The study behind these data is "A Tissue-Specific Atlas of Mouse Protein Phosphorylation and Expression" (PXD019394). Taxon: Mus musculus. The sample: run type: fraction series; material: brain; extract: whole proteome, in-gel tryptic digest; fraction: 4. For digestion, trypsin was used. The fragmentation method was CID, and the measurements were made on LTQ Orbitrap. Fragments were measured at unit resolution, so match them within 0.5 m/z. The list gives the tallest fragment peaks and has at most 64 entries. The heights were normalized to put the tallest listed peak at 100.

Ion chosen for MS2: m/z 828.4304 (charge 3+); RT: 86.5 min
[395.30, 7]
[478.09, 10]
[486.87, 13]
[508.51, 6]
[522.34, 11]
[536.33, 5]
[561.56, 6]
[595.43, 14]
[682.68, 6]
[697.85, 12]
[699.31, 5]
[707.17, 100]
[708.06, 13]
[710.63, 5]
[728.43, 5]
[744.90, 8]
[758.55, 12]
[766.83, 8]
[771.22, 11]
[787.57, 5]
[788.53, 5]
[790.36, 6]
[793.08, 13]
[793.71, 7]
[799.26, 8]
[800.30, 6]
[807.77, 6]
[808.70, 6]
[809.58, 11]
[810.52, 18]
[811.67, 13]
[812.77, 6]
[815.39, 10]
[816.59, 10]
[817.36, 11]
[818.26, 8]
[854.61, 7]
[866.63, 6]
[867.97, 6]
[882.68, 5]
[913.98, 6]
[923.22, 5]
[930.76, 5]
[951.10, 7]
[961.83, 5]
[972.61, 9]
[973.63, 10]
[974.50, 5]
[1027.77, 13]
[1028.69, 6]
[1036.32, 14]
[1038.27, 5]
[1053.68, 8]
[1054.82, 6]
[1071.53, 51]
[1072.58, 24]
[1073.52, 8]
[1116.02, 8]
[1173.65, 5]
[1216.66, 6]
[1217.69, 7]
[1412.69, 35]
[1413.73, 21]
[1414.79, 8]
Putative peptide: QAVIDLM(+15.99)QGVPVTEDLYSIFTK
Reliability: 90%
Mods: oxidation on M7
Molecular formula: C112H179N25O36S
Calculated mass: 2482.2665 Da
Precursor mass error: +1.1 ppm
Explained intensity: 48%
Bonds covered: 7 of 21
Precursor neutral mass: 2482.269 Da
Residues the ladder does not order: Q1-M7, Q8-G9, P11-V12, T13-L16, I19-K22
Identified fragments: {"486.87": "b9(2+)", "508.51": "y4", "595.43": "y5", "707.17": "y12(2+)", "758.55": "y6", "787.57": "b7", "972.61": "b9", "1027.77": "y18-18(2+)", "1036.32": "b19-18(2+) or y18(2+)", "1053.68": "b10-18", "1054.82": "b10-18 iso1", "1071.53": "b10", "1072.58": "b10 iso1", "1216.66": "y10", "1412.69": "y12", "1413.73": "y12 iso1"}